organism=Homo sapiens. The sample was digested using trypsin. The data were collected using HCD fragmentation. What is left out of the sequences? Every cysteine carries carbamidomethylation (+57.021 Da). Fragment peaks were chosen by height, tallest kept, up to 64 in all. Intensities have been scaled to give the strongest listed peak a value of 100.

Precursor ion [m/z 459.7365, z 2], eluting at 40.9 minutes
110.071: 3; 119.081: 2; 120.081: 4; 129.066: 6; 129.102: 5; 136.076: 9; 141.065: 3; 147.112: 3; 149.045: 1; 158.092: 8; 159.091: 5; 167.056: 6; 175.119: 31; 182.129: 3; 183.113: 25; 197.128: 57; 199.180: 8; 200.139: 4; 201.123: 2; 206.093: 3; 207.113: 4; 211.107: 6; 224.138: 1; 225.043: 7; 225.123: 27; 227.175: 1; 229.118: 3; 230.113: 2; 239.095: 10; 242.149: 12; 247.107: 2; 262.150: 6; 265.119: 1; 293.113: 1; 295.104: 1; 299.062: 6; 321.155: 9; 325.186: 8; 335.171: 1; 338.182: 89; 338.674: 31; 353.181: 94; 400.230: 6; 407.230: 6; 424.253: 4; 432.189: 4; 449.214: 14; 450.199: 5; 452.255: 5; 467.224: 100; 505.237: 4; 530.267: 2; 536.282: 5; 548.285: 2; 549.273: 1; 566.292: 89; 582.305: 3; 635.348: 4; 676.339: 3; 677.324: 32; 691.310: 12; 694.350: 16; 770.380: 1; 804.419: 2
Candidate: [Gln->pyro-Glu]-QLQVEYR
Certainty: almost certain
Other candidates: none found
Modified residues: cyclisation to pyroglutamate on the N-terminus
Molecular formula: C41H63N11O13
Mass error: -2.4 ppm
Share of listed intensity explained: 80%
Cleavages seen: 5 of 6
Protein match: Prolyl 4-hydroxylase subunit alpha-3 (P4HA3, Q7Z4N8)
Residues whose order the peaks leave open: Q1-L2
What each peak is:
175.12,y1
338.18,y2
467.22,y3
566.29,y4
694.35,y5
225.12,b2
353.18,b3
452.26,b4
158.09,y1-NH3
321.16,y2-NH3
449.21,y3-H2O
450.20,y3-NH3
548.29,y4-H2O
676.34,y5-H2O
677.32,y5-NH3
338.67,y5-H2O²⁺
207.11,b2-H2O
335.17,b3-H2O
197.13,a2
325.19,a3
424.25,a4
201.12,VE-CO internal
211.11,VE-H2O internal
229.12,VE internal
242.15,LQ internal
265.12,EY-CO internal
293.11,EY internal
136.08,imm. Y